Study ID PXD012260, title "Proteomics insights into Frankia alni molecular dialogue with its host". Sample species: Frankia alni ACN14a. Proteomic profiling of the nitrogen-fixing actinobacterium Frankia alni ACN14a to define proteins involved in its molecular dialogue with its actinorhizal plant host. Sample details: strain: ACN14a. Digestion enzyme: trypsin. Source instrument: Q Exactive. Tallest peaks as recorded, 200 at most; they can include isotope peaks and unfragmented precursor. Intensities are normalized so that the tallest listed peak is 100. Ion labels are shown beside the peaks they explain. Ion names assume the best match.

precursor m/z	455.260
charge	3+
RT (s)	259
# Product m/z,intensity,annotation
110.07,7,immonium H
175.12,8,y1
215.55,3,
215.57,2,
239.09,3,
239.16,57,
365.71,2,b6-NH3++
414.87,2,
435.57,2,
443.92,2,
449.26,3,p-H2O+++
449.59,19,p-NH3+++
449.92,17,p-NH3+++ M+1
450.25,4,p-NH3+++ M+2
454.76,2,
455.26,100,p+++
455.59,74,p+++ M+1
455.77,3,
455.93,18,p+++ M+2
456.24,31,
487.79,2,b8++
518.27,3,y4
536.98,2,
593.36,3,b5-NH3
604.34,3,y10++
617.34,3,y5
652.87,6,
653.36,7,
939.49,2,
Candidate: RIRPSHVQQSR
ID confidence: 99%
Modified residues: none
Calculated mass: 1362.7593 Da
Explained intensity: 68%
Measured neutral mass: 1362.758 Da